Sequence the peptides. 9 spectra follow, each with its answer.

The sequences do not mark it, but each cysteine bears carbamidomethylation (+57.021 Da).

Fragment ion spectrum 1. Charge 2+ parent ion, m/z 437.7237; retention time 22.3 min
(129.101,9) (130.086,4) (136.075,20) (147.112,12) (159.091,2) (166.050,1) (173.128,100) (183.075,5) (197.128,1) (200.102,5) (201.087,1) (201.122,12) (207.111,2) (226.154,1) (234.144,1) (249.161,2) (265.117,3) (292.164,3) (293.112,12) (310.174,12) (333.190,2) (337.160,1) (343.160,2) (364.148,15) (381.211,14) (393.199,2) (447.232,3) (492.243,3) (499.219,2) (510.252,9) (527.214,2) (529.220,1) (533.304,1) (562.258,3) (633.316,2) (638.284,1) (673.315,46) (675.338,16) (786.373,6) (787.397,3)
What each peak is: 147.112 = y1 +K, 333.190 = y2 +W, 447.232 = y3 +N, 562.258 = y4 +D, 675.338 = y5 +L, 200.102 = b2 +AQ, 129.101 = y1-H2O, 130.086 = y1-NH3, 786.373 = y6-NH3, 393.199 = y6-H2O 2+, 183.075 = b2-NH3, 159.091 = immonium W
Putative IDs:
- AQLDNWK (95%)
PTMs: none | Protein match: Nuclear pore complex protein Nup98-Nup96 (npp-10, G5EEH9) | Neutral mass: 873.433 Da | Order not fixed by the main ion series: A1-Q2

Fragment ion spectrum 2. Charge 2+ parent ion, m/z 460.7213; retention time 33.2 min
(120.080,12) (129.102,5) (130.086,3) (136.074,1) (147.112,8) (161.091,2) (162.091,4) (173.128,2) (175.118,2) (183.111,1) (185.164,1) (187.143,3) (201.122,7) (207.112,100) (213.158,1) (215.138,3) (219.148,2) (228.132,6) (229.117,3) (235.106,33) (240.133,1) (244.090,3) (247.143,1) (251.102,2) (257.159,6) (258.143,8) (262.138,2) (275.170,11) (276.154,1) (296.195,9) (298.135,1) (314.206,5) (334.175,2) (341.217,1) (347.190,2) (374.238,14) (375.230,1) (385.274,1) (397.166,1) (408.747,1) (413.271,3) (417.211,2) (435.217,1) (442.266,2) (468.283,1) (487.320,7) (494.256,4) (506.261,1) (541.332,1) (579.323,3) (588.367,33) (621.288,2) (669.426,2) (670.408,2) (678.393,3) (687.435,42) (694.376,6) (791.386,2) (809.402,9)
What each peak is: 147.112 = y1 +K, 262.138 = y2 +D, 506.261 = y4 +ML, 621.288 = y5 +D, 791.386 = y7 +GL, 129.102 = y1-H2O, 130.086 = y1-NH3, 397.166 = b4-H2O
Putative IDs:
- EGLDMLDK (90%)
PTMs: none | Protein match: Ubiquitin-conjugating enzyme E2 25 (ubc-25, Q93571) | Neutral mass: 919.428 Da | Order not fixed by the main ion series: G2-L3, M5-L6

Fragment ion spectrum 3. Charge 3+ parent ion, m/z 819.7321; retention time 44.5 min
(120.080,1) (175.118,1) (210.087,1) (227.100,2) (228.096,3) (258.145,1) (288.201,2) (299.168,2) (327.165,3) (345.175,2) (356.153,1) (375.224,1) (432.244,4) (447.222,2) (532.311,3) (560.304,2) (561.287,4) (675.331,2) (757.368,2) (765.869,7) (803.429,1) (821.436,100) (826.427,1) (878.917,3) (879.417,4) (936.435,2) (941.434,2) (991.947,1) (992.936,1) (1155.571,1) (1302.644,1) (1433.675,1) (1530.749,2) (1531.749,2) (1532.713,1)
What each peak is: 175.118 = y1 +R, 560.304 = y5, 826.427 = y7 +EH, 941.434 = y8 +D, 1155.571 = y10 +TI, 1302.644 = y11 +F, 1433.675 = y12 +M, 1530.749 = y13 +P, 765.869 = y13 2+, 878.917 = y15 2+ +PE, 936.435 = y16 2+ +D, 345.175 = b4, 757.368 = y13-NH3 2+, 991.947 = y17-NH3 2+, 228.096 = b3-H2O, 327.165 = b4-H2O, 120.080 = immonium F, 879.417 = y15 2+ iso1, 1531.749 = y13 iso1
Putative IDs:
- GSTVIQDPEPMFTIDEHTGQVR (99%)
PTMs: none | Protein match: WD repeat-containing protein fzy-1 (fzy-1, Q09373) | Neutral mass: 2456.174 Da | Order not fixed by the main ion series: G1-V4, I5-Q6, P8-E9, T13-I14, E16-H17, T18-V21

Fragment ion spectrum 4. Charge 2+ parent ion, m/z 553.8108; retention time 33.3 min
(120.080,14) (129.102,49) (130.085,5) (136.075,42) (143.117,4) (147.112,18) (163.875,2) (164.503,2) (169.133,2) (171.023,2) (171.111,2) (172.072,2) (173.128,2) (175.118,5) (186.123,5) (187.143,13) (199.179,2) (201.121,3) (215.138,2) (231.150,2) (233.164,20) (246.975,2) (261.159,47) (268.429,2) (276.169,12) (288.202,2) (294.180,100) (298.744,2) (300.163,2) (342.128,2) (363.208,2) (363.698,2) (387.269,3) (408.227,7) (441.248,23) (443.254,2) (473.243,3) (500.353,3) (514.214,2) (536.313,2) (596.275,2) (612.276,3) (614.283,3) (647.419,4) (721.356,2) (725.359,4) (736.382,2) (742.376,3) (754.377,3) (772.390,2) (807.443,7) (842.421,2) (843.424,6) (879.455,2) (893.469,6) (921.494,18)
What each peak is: 175.118 = y1 +R, 288.202 = y2 +L, 387.269 = y3 +V, 500.353 = y4 +L, 647.419 = y5 +F, 807.443 = y6 +C, 921.494 = y7 +N, 186.123 = b2 +GK, 300.163 = b3 +N, 120.080 = immonium F
Putative IDs:
- GKNCFLVLR (90%)
PTMs: only the fixed ones | Protein match: Aspartate--tRNA ligase, cytoplasmic (dars-1, Q03577) | Neutral mass: 1105.607 Da | Order not fixed by the main ion series: G1-K2

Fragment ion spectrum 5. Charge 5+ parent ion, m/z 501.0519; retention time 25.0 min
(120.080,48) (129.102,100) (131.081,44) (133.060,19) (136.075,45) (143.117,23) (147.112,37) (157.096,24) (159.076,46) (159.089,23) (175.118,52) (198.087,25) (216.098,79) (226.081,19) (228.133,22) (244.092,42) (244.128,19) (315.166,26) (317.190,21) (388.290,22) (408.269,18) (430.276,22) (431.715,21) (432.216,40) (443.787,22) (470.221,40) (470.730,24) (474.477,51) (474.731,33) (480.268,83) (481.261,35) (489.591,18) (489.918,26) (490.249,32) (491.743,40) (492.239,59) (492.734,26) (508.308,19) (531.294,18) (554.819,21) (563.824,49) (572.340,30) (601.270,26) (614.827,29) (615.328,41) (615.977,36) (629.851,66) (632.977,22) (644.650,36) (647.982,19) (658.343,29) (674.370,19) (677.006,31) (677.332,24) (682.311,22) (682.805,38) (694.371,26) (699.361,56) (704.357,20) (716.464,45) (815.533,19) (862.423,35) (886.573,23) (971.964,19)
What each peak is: 175.118 = y1 +R, 480.268 = y4 +PAH, 704.357 = y6 +SH, 862.423 = y8 +SA, 431.715 = y8 2+, 614.827 = y12 2+, 658.343 = y13 2+ +S, 644.650 = y19 3+, 677.006 = y20 3+ +P, 159.076 = b2 +AS, 216.098 = b3 +G, 315.166 = b4 +V, 198.087 = b3-H2O, 131.081 = a2, 228.133 = internal GVA, 244.128 = internal SGV, 120.080 = immonium F, 615.328 = y12 2+ iso1
Putative IDs:
- ASGVASPSGTSFHSPGLVSASHPAHR (90%)
PTMs: none | Protein match: Dimethylglycine dehydrogenase, mitochondrial (CELE_Y37E3.17, A0A486WV52) | Neutral mass: 2500.223 Da | Order not fixed by the main ion series: A1-S2, A5-S6, S8-H13, P15-V18, S19-A20, S21-H22, P23-H25

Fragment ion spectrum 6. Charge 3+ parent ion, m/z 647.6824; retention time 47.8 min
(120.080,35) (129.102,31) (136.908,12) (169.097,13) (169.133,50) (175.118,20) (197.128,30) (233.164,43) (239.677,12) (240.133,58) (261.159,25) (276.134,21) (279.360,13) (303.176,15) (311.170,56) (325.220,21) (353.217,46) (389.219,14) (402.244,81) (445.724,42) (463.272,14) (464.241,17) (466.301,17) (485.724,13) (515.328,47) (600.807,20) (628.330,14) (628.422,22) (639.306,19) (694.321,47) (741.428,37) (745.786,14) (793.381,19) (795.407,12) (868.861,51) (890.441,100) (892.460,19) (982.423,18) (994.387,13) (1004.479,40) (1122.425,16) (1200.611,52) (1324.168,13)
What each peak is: 464.241 = y4, 694.321 = y6 +ET, 793.381 = y7 +V, 890.441 = y8 +P, 445.724 = y8 2+, 1004.479 = y9 +N, 1200.611 = y11 +PV, 600.807 = y11 2+, 261.159 = b2 +IF, 389.219 = b3 +Q, 741.428 = b7, 129.102 = y1-H2O, 233.164 = a2, 240.133 = internal PAA, 311.170 = internal PVN, 353.217 = internal PAAL, 120.080 = immonium F
Putative IDs:
- IFQPAALPVNPVETDTTK (90%)
PTMs: none | Protein match: DNA polymerase alpha subunit B (div-1, Q21625) | Neutral mass: 1940.025 Da | Order not fixed by the main ion series: I1-F2, P4-L7, P8-V9, E13-T14, D15-K18

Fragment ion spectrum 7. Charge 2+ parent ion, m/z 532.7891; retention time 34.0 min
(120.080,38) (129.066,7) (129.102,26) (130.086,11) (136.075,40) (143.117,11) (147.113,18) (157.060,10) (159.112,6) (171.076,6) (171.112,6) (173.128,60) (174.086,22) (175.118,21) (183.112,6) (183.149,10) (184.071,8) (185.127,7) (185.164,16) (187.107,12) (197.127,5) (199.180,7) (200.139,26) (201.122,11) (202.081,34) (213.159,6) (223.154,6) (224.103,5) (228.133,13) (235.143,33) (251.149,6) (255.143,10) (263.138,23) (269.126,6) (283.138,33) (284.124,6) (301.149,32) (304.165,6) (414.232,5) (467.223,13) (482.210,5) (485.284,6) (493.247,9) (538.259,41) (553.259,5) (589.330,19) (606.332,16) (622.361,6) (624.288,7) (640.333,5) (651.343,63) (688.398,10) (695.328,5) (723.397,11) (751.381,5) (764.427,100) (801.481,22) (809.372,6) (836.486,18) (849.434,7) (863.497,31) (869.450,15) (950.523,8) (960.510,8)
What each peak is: 175.118 = y1 +R, 467.223 = y3 +YE, 538.259 = y4 +A, 651.343 = y5 +L, 764.427 = y6 +L, 863.497 = y7 +V, 950.523 = y8 +S, 202.081 = b2 +NS, 301.149 = b3 +V, 414.232 = b4 +L, 184.071 = b2-H2O, 283.138 = b3-H2O, 284.124 = b3-NH3, 174.086 = a2, 159.112 = internal SV-CO, 185.127 = internal LA, 185.164 = internal VL-CO, 187.107 = internal SV, 213.159 = internal VL, 136.075 = immonium Y
Putative IDs:
- NSVLLAYER (99%)
PTMs: none | Protein match: Protein mel-28 (mel-28, Q18508) | Neutral mass: 1063.564 Da | Order not fixed by the main ion series: Y7-E8

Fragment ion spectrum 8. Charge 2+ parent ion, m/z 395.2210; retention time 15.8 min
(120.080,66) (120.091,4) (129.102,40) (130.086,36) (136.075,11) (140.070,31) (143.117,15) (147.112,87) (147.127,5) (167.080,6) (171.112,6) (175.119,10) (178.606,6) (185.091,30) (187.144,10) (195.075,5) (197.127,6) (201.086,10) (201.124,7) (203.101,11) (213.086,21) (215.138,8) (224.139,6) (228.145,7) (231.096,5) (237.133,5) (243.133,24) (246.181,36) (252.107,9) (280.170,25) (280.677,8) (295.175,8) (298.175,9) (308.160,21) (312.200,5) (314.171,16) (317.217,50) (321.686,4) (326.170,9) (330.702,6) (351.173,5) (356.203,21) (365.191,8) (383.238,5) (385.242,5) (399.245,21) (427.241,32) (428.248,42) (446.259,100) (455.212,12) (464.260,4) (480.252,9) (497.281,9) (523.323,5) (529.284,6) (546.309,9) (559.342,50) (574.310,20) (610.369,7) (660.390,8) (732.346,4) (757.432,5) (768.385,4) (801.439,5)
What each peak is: 147.112 = y1 +K, 246.181 = y2 +V, 317.217 = y3 +A, 446.259 = y4 +E, 559.342 = y5 +I, 660.390 = y6 +T, 330.702 = y6 2+, 231.096 = b2 +ET, 129.102 = y1-H2O, 130.086 = y1-NH3, 428.248 = y4-H2O, 213.086 = b2-H2O, 326.170 = b3-H2O, 455.212 = b4-H2O, 203.101 = a2, 143.117 = internal AV-CO, 171.112 = internal AV, 187.144 = internal TI-CO, 197.127 = internal TI-H2O, 201.086 = internal EA, 215.138 = internal TI, 243.133 = internal IE, 314.171 = internal IEA
Putative IDs:
- ETIEAVK (99%)
PTMs: none | Protein match: Staphylococcal nuclease domain-containing protein 1 (tsn-1, Q19328) | Neutral mass: 788.427 Da | Order not fixed by the main ion series: none

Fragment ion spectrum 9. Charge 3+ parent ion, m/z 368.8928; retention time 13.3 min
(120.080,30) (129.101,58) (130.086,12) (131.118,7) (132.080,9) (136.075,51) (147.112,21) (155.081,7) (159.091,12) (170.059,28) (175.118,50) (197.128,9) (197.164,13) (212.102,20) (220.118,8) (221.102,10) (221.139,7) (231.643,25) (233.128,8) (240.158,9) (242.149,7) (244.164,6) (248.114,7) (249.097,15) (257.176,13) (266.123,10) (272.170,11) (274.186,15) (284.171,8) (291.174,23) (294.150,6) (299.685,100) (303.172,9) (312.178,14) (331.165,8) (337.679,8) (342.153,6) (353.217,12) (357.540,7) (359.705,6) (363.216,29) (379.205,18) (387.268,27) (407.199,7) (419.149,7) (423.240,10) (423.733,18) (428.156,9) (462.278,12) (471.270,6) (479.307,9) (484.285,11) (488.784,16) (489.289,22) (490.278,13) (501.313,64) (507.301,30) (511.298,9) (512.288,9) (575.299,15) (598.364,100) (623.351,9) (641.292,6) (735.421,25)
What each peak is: 175.118 = y1 +R, 274.186 = y2 +V, 387.268 = y3 +I, 501.313 = y4 +N, 598.364 = y5 +P, 299.685 = y5 2+, 735.421 = y6 +H, 488.784 = y8 2+ +LQ, 507.301 = b4, 359.705 = b6 2+ +PN, 484.285 = y4-NH3, 291.174 = y5-NH3 2+, 423.733 = y7-NH3 2+, 353.217 = b3-NH3, 489.289 = b4-H2O, 490.278 = b4-NH3, 479.307 = a4, 363.216 = precursor-NH3 3+, 212.102 = internal PN, 242.149 = internal LQ, 266.123 = internal QH, 379.205 = internal LQH
Putative IDs:
- KLQHPNIVR (99%)
PTMs: none | Protein match: Calcium/calmodulin-dependent protein kinase type II (unc-43, O62305) | Neutral mass: 1103.657 Da | Order not fixed by the main ion series: L2-Q3

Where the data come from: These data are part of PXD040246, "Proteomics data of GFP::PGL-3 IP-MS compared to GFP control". organism=Caenorhabditis elegans. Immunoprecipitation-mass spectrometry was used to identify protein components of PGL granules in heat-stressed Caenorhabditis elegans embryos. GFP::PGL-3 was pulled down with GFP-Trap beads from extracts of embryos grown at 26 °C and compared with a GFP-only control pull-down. Embryo extracts incubated with GFP-Trap beads, washed, boiled in SDS buffer, SDS-PAGE and in-gel digestion; nanoLC (C18, 73-min gradient) on Orbitrap Exploris 480 with FAIMS Pro (CV -45/-65), DDA, label-free quantification. Recorded for this sample: material: embryos; treatment: heat stress (26 °C); extract: GFP-Trap immunoprecipitation. Protein cleavage by trypsin. Fragmentation was carried out by HCD, with Orbitrap Exploris 480 as the instrument.